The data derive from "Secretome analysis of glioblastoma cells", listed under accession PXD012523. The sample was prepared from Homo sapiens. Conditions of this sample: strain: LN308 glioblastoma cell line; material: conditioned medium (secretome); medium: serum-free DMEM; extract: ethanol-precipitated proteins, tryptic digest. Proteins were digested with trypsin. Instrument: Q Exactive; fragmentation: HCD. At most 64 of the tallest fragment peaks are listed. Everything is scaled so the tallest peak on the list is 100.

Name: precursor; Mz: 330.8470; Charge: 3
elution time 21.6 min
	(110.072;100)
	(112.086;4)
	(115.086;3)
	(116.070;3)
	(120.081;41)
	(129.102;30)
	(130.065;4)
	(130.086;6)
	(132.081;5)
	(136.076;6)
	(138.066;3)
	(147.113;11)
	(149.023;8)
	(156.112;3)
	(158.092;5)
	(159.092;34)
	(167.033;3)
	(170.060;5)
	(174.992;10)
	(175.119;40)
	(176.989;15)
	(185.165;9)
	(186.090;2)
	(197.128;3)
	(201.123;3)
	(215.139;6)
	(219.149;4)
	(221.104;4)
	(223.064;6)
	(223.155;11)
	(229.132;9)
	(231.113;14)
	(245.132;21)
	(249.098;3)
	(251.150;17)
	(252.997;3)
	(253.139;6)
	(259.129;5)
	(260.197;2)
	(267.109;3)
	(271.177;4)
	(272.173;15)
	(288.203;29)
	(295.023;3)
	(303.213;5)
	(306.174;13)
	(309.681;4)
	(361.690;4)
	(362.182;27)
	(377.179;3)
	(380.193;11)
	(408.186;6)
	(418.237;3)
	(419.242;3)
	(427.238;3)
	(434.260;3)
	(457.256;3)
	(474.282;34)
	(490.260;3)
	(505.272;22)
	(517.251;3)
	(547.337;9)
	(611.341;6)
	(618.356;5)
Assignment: HLEHWLR (prob. 99%)
Modifications: none; Mass error: -0.4 ppm; Share of listed intensity explained: 53%; Order not fixed by the main ion series: none
Fragment matches:
m/z 110.072: imm H
m/z 112.086: imm R-NH3
m/z 158.092: y1-NH3
m/z 159.092: imm W
m/z 175.119: y1
m/z 223.155: a2
m/z 229.132: y3-NH3++
m/z 249.098: internal EH-H2O
m/z 251.150: b2
m/z 259.129: b4++
m/z 267.109: internal EH
m/z 271.177: y2-NH3
m/z 288.203: y2
m/z 306.174: y4++
m/z 361.690: y5-H2O++
m/z 362.182: b3-H2O
m/z 380.193: b3
m/z 427.238: y6++
m/z 457.256: y3-NH3
m/z 474.282: y3
m/z 517.251: b4
m/z 611.341: y4